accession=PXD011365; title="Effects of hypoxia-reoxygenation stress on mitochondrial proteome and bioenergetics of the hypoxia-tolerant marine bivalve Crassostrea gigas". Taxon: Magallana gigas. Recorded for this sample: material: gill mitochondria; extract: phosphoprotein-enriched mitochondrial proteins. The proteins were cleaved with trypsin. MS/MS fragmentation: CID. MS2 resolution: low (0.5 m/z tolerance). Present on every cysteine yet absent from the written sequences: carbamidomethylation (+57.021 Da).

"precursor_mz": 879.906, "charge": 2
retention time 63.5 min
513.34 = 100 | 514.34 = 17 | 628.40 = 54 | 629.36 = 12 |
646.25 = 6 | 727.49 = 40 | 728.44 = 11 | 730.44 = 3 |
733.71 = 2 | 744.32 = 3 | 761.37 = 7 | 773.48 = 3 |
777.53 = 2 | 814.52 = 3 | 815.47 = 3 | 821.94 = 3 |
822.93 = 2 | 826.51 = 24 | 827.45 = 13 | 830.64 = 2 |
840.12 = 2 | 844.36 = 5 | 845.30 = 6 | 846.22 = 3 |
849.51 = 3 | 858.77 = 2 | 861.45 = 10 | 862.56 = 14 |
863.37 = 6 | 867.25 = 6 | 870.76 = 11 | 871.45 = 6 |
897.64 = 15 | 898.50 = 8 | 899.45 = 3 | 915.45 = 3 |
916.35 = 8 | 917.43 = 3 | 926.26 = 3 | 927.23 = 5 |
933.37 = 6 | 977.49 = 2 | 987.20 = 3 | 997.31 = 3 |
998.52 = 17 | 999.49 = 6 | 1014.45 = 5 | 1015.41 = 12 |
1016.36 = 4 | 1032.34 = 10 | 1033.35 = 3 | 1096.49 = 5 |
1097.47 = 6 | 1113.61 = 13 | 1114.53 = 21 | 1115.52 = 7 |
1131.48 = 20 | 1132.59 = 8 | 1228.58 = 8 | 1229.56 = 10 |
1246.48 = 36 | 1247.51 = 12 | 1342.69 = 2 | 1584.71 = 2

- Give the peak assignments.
  513.34 -> y4; 628.40 -> y5; 727.49 -> y6; 826.51 -> y7; 897.64 -> y8; 998.52 -> y9; 1113.61 -> y10; 1228.58 -> y11; 1342.69 -> y12; 814.52 -> y15++; 646.25 -> b6; 761.37 -> b7; 862.56 -> b8; 933.37 -> b9; 1032.34 -> b10; 1131.48 -> b11; 1246.48 -> b12; 1584.71 -> b15; 1096.49 -> y10-NH3; 744.32 -> b7-NH3; 844.36 -> b8-H2O; 845.30 -> b8-NH3; 915.45 -> b9-H2O; 916.35 -> b9-NH3; 1014.45 -> b10-H2O; 1015.41 -> b10-NH3; 1114.53 -> b11-NH3; 1229.56 -> b12-NH3; 870.76 -> prec-H2O++; 728.44 -> y6 13C; 827.45 -> y7 13C; 846.22 -> b8-NH3 13C; 863.37 -> b8 13C; 898.50 -> y8 13C; 917.43 -> b9-NH3 13C; 999.49 -> y9 13C; 1016.36 -> b10-NH3 13C; 1033.35 -> b10 13C; 1115.52 -> b11-NH3 13C; 1132.59 -> b11 13C; 1247.51 -> b12 13C

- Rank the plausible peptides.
  MGNNNDDTAVVDPQLR (very high, 99%)

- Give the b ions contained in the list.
  b6, b7, b8, b9, b10, b11, b12 and b15.

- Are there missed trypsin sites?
  The peptide contains none.

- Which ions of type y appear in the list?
  y4, y5, y6, y7, y8, y9, y10, y11, y12 and y15.